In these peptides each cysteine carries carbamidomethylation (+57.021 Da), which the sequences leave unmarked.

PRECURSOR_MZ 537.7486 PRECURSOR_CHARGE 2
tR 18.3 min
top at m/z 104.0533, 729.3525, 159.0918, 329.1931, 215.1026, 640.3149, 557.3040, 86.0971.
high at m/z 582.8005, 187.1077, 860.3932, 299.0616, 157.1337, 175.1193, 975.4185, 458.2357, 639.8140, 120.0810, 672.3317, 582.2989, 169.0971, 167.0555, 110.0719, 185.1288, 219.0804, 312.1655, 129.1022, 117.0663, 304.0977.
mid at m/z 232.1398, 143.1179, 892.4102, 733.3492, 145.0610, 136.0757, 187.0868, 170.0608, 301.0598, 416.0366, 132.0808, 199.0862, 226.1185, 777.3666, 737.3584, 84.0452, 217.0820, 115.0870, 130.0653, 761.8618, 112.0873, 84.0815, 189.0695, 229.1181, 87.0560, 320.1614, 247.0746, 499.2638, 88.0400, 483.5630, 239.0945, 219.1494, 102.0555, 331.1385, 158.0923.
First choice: VDMGDVEPGR
Reliability: 99%
Other possibilities: none close
Mods: none; Cleavages seen: 9 of 9; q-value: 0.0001; Organism: Myxococcus xanthus; Measured neutral mass: 1073.483 Da; Order taken from the database: none
Marked peaks:
175.12,y1
232.14,y2
329.19,y3
458.24,y4
557.30,y5
672.33,y6
729.35,y7
860.39,y8
975.42,y9
215.10,b2
158.09,y1-NH3
312.17,y3-NH3
187.11,a2
189.07,int MG
219.08,int DM-CO
229.12,int VE
247.07,int DM
304.10,int DMG
84.05,Imm-E-H2O
88.04,Imm-D
102.06,Imm-E
104.05,Imm-M
112.09,Imm-R-NH3

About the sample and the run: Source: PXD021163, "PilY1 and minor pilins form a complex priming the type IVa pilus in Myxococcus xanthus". Species sampled: Myxococcus xanthus DK 1622. Sample conditions: strain: DK1622 derivative. Digestion protease: trypsin. MS/MS acquired on Q Exactive.